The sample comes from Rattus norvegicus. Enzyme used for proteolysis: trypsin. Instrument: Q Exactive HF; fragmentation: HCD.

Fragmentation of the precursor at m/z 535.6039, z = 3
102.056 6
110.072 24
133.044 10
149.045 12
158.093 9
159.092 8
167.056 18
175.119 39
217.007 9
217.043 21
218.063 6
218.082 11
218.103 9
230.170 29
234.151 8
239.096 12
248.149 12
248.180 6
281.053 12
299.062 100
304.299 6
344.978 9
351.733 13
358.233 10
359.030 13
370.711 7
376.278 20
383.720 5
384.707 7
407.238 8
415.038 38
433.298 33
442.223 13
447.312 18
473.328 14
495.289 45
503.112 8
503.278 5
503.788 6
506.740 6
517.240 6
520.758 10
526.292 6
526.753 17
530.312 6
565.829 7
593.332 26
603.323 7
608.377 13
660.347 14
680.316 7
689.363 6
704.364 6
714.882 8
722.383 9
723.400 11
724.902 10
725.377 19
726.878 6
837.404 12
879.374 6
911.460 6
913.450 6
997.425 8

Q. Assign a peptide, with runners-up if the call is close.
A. [TMT6plex]-QHIC[Carbamidomethyl]DEC[Carbamidomethyl]GK[TMT6plex]
Match confidence: confident, 99%

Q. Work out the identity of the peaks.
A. y1 at 376.278, y2 at 433.298, y3 at 593.332, y4 at 722.383, y5 at 837.404, y6 at 997.425, b1 at 358.233, b2 at 495.289, b2²⁺ at 248.149, b3 at 608.377, b4²⁺ at 384.707, b5²⁺ at 442.223, b6²⁺ at 506.740, y4-H2O at 704.364, imm. E at 102.056, imm. H at 110.072, imm. C(cam) at 133.044, tag ion at 230.170

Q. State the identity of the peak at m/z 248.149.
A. m/z 248.149, ion b2²⁺, the first 2 residues (QH), charge 2+.

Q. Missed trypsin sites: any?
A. There are none.

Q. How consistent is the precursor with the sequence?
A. By calculation the m/z is 535.6024, which means an error of +2.9 ppm.

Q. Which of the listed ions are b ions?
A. b1, b2, b3, b4, b5 and b6.